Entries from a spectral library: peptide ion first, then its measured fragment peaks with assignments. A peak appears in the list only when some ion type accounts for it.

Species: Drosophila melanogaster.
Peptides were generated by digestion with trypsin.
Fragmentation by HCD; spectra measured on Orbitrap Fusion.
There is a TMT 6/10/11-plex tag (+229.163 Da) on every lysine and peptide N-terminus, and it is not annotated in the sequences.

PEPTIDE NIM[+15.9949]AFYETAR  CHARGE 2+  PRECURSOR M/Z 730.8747
```text
120.0808 0.070 (F immonium)
136.0757 0.101 (Y immonium)
158.0923 0.066 (y(1)-NH3)
175.1189 0.244 (y(1))
229.1292 0.042 (y(2)-NH3)
230.1700 0.609 (cleaved tag)
246.1557 0.061 (y(2))
316.2177 0.170 (a(1))
330.1767 0.065 (y(3)-NH3)
344.2126 0.327 (b(1))
347.2032 0.146 (y(3))
429.3017 0.426 (a(2))
457.2966 0.146 (b(2))
540.3338 0.095 (b(3)-CH4SO)
611.3708 0.162 (b(4)-CH4SO)
639.3091 0.041 (y(5))
675.3669 0.059 (b(4))
698.8741 1.000 (p-CH4SO 2+)
758.4398 0.216 (b(5)-CH4SO)
786.3774 0.049 (y(6))
822.4377 0.059 (b(5))
857.4141 0.107 (y(7))
921.5027 0.080 (b(6)-CH4SO)
940.4520 0.203 (y(8)-CH4SO)
1050.5450 0.088 (b(7)-CH4SO)
1053.5356 0.098 (y(9)-CH4SO)
```
Confidence: 0.99

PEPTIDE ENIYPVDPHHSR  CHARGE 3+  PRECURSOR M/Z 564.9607
```text
136.0757 0.628 (Y immonium)
158.0924 0.010 (y(1)-NH3)
169.1336 0.085 (int. PV-CO)
175.1190 0.092 (y(1))
197.1284 0.029 (int. PV)
200.1086 0.019 (y(3) 2+)
207.1240 0.053 (int. PH-CO)
225.0981 0.030 (int. HS)
230.1701 0.077 (cleaved tag)
235.1188 0.172 (int. PH)
262.1507 0.089 (y(2))
268.6378 0.211 (y(4) 2+)
275.1248 0.039 (int. HH)
308.1589 0.023 (y(5)-H2O 2+)
312.1552 0.110 (int. PVD)
317.1641 0.168 (y(5) 2+)
331.2177 0.035 (a(1))
359.2126 0.136 (b(1))
372.1776 0.043 (int. PHH)
381.1991 0.023 (y(3)-H2O)
382.1831 0.094 (y(3)-NH3)
399.2096 0.354 (y(3))
445.2607 0.087 (a(2))
456.2293 0.011 (b(2)-NH3)
459.2105 0.017 (int. PHHS)
472.7385 0.015 (y(8) 2+)
473.2554 0.841 (b(2))
475.2189 0.013 (int. YPVD)
519.2422 0.027 (y(4)-NH3)
536.2689 0.163 (y(4))
558.3448 0.492 (a(3))
586.3397 0.863 (b(3))
615.3109 0.037 (y(5)-H2O)
616.2934 0.078 (y(5)-NH3)
633.3215 1.000 (y(5))
721.4086 0.093 (a(4))
748.3491 0.065 (y(6))
749.4033 0.347 (b(4))
847.4171 0.025 (y(7))
927.4447 0.012 (y(8)-NH3)
944.4703 0.112 (y(8))
1060.5520 0.054 (b(7))
1061.5549 0.068 (b(7) M+1)
```
Confidence: 0.99

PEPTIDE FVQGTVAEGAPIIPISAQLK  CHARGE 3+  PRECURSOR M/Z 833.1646
```text
183.1490 0.572 (int. PI-CO)
187.0712 0.022 (int. EG)
201.0868 0.116 (int. AE)
211.1439 0.482 (int. PI)
226.1183 0.024 (int. GAP)
230.1699 0.251 (cleaved tag)
258.1080 0.149 (int. AEG)
280.1651 0.027 (int. PIS-H2O)
287.1345 0.027 (int. QGT)
298.1756 0.067 (int. PIS)
324.2276 0.069 (int. PII)
349.2431 0.028 (a(1))
369.2126 0.038 (int. PISA)
376.2751 0.379 (y(1))
377.2380 0.101 (b(1))
448.3114 0.024 (a(2))
476.3063 0.164 (b(2))
489.3591 0.259 (y(2))
493.3151 0.078 (y(7) 2+)
497.2707 0.065 (int. PISAQ)
600.3907 0.042 (y(3)-NH3)
604.3649 0.186 (b(3))
610.3552 0.044 (int. PISAQL)
617.4177 0.200 (y(3))
661.3861 0.109 (b(4))
688.4546 0.189 (y(4))
734.4388 0.050 (a(5))
744.4235 0.186 (b(5)-H2O)
762.4340 0.399 (b(5))
775.4867 0.425 (y(5))
843.4916 0.081 (b(6)-H2O)
861.5024 0.420 (b(6))
888.5712 0.081 (y(6))
932.5397 0.219 (b(7))
967.6124 0.036 (y(7)-H2O)
985.6232 1.000 (y(7))
1061.5818 0.150 (b(8))
1098.7072 0.067 (y(8))
1118.6027 0.258 (b(9))
1161.6448 0.084 (a(10))
1171.6287 0.024 (b(10)-H2O)
1172.6313 0.028 (b(10)-H2O M+1)
1189.6395 0.434 (b(10))
1308.8435 0.087 (y(10))
1309.8467 0.114 (y(10) M+1)
1399.7765 0.042 (b(12))
1400.7794 0.042 (b(12) M+1)
```
Confidence: 0.99